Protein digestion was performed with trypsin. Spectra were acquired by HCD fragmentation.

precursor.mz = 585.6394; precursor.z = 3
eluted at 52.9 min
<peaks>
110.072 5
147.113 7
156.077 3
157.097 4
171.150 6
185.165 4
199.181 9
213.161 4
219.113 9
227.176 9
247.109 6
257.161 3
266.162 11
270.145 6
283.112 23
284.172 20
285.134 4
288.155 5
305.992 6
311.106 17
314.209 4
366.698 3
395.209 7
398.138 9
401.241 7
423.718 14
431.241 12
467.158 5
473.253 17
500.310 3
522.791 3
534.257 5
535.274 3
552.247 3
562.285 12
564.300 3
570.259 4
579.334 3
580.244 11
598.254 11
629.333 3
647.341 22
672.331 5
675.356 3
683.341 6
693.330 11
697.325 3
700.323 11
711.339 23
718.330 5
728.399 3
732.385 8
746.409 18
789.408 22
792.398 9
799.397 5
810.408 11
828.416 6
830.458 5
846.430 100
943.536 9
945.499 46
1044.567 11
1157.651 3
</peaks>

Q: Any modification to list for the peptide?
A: Yes. Modification list: oxidation on M1.

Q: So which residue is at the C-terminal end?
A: Residue: lysine (K).

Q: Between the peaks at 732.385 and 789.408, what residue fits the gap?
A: Taking the difference yields 57.023, in agreement with glycine (G), residue mass 57.021.

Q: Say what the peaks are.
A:
- y8, 846.430
- y9, 945.499
- b6, 711.339
- a2, 283.112
- y7, 789.408
- b6-CH4SO, 647.341
- y2, 284.172
- b7-CH4SO, 746.409
- b2, 311.106
- y9²⁺, 473.253
- y8²⁺, 423.718
- y3, 431.241
- y4, 562.285
- b5, 598.254
- b5-H2O, 580.244
- b7, 810.408
- y2-H2O, 266.162
- b6-H2O, 693.330
- y10, 1044.567
- internal IL-CO, 199.181
- b7-H2O, 792.398
- internal IL, 227.176
- b3, 398.138
- y6, 732.385
- y7²⁺, 395.209
- y1, 147.113
- internal SSIL, 401.241
- internal SSI-H2O, 270.145
- a6, 683.341
- b2-CH4SO, 247.109
- H immonium, 110.072
- internal SSI, 288.155
- b5-CH4SO, 534.257
- b4-H2O, 467.158
- internal LV, 213.161
- internal FH, 285.134
- internal SIL, 314.209
- internal LV-CO, 185.165
- internal VG, 157.097
- a5, 570.259
- y11²⁺, 579.334
- y6²⁺, 366.698
- y11, 1157.651
- y10²⁺, 522.791

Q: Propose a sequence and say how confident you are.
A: M(+15.99)YSSILVVGGGLMFHK - 99%

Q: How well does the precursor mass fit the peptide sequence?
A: The expected m/z is 585.6371, making the error +3.9 ppm.

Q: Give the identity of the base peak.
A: For m/z 846.430, the assignment is y8: the last 8 residues (GGGLMFHK), charge 1+.

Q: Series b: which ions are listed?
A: b2, b3, b5, b6 and b7.